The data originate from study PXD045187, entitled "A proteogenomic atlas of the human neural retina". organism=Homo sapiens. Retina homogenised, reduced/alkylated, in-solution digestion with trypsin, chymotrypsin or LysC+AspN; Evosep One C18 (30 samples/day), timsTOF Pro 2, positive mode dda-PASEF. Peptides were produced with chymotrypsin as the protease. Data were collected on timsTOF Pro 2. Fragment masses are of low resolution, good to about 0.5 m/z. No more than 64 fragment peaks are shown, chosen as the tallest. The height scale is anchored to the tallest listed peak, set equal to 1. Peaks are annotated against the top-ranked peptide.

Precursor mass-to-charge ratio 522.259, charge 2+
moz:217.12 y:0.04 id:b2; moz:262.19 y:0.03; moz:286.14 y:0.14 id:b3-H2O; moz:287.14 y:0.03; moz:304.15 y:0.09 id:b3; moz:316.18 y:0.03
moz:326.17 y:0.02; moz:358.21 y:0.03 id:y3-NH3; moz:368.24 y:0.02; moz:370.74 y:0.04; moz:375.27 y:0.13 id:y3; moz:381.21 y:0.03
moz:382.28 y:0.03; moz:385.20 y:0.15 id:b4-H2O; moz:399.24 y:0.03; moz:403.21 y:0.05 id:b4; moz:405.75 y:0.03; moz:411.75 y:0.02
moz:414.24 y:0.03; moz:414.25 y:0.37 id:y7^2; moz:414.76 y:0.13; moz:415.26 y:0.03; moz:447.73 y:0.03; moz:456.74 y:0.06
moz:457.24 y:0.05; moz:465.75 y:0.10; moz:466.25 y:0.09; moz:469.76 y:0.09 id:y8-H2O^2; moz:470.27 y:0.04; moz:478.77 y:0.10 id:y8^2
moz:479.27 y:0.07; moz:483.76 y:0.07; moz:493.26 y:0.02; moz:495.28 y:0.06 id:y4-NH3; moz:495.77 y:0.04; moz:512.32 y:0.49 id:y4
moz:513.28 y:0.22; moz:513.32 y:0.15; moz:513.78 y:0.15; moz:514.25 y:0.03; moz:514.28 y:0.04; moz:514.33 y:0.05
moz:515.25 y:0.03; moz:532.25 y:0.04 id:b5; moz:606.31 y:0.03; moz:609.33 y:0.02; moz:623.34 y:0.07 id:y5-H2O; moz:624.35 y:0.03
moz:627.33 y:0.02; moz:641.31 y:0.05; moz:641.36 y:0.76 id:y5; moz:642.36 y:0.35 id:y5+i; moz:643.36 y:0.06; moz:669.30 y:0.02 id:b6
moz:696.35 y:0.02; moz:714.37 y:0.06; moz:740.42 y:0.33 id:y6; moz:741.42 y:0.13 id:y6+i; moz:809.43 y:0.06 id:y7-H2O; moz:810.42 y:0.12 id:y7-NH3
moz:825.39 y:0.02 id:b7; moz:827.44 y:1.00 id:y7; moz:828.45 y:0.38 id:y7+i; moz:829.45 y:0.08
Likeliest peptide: SESVEHRSL, probability 0.99
Chemical formula: C42H70N14O17 | Theoretical neutral mass: 1042.5043 Da | Source protein: Interphotoreceptor matrix proteoglycan 2 (IMPG2, Q9BZV3) | Order taken from the database: S8-L9